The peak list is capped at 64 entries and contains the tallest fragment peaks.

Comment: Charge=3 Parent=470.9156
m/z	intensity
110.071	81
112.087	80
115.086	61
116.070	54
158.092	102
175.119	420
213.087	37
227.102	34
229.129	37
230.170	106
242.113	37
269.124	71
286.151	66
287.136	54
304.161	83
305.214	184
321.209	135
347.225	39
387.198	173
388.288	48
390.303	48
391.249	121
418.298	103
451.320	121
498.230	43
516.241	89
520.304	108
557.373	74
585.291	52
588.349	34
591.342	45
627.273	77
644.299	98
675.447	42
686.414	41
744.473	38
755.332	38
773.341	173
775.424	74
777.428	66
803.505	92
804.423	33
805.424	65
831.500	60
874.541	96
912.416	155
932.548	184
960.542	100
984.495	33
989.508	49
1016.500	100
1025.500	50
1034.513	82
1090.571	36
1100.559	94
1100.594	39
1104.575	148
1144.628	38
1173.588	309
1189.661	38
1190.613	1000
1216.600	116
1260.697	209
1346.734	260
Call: (tmtpro)-LREQEM(ox)ER
Confidence in the match: 0.99
Alternatives: -
Modifications: a TMTpro tag on the N-terminus and oxidation on M6
Elemental formula: C51[13C]7H100N16[15N]2O20S
Calculated mass: 1409.7258 Da
Precursor error: -0.6 ppm
Explained intensity: 33%
Backbone bonds with an ion: 5 of 7
Peaks accounted for:
175.119  y1 +R
304.161  y2 +E
418.298  b1 +(tmtpro)-L
831.500  b4 +REQ
960.542  b5 +E
158.092  y1-NH3
286.151  y2-H2O
287.136  y2-NH3
387.198  y3-CH4SO
516.241  y4-CH4SO
644.299  y5-CH4SO
773.341  y6-CH4SO
557.373  b2-NH3
686.414  b3-NH3
390.303  a1
675.447  a3
803.505  a4
932.548  a5
112.087  Imm-R-NH3
305.214  cleaved tag

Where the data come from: Sample from Mus musculus. Recorded for this sample: material: chondrocytes; extract: total protein (unenriched); fraction: 04. Protein digestion was performed with trypsin. Acquisition instrument: Orbitrap Fusion Lumos.